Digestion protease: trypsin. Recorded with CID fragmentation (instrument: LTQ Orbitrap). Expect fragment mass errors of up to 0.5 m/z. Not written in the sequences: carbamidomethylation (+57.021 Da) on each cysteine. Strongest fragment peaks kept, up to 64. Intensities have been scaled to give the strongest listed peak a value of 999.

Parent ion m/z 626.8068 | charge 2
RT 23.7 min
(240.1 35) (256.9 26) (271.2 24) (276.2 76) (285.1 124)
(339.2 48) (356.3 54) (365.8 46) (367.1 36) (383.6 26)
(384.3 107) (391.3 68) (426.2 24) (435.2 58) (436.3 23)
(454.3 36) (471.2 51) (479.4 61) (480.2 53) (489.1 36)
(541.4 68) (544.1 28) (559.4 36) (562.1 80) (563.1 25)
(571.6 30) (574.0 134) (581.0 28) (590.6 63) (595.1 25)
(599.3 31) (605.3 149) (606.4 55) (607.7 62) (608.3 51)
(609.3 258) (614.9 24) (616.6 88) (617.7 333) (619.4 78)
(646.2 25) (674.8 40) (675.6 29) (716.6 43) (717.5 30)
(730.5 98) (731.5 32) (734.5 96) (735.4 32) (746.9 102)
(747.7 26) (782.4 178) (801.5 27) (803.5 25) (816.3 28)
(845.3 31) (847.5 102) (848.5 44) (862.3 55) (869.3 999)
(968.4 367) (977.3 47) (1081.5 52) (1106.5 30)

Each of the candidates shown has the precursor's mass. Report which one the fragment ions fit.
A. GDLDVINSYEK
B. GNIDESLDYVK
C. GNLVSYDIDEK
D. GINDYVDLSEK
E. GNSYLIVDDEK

Final answer: C, GNLVSYDIDEK. Tally of matched b and y ions: 4 for A, 6 for B, 15 for C, 7 for D and 9 for E.

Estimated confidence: 0.99
Peak identities: 276.2 is y2; 391.3 is y3; 619.4 is y5; 782.4 is y6; 869.3 is y7; 968.4 is y8; 1081.5 is y9; 285.1 is b3; 384.3 is b4; 471.2 is b5; 1106.5 is b10; 367.1 is b4-17; 454.3 is b5-17; 356.3 is a4; 617.7 is prec-18^2